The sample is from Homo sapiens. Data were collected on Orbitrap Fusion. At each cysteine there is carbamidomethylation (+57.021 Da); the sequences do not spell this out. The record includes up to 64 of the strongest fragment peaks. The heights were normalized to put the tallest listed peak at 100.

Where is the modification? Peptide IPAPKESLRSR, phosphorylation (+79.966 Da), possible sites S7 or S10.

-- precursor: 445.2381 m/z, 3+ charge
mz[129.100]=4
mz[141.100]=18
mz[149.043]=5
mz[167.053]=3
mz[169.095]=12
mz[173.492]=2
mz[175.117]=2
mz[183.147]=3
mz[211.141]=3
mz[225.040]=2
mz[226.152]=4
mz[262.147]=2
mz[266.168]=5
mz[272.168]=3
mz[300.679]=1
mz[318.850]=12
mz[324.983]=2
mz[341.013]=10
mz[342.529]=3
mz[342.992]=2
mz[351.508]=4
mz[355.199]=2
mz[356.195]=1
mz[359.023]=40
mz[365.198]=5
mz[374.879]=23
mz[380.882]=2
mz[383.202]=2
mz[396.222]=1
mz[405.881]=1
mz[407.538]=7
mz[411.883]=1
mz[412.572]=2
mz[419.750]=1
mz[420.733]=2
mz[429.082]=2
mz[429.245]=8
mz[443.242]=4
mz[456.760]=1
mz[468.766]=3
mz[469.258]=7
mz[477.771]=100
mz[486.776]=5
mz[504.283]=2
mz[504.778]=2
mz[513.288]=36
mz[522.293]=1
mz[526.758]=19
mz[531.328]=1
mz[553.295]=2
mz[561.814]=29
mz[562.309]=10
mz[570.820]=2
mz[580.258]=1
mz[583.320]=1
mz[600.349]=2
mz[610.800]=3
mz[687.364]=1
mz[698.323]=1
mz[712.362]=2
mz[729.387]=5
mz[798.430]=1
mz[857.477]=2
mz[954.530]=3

S7 is the site: IPAPKES(ph)LRSR. A fit to y2 at 262.147 and y4++ at 266.168 is obtained with S7 and not with S10.

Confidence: almost certain, 98%
Peak assignments:
ion	m/z
y8-H3PO4++	477.771
y9-H3PO4++	513.288
y10-H3PO4++	561.814
y8++	526.758
internal-PA-CO	141.100
internal-PA	169.095
y10-H3PO4++ isotope	562.309
y7-H3PO4++	429.245
y10+++	407.538
y4++	266.168
y6-H3PO4	729.387
y6-H3PO4++	365.198
y8+++	351.508
internal-PK	226.152
b2	211.141
y8-H3PO4	954.530
a2	183.147
y10++	610.800
y5-H3PO4	600.349
y1	175.117
y7-H3PO4	857.477
y2	262.147
parent-H3PO4+++	412.572
y5-H3PO4++	300.679
y4	531.328
y5	698.323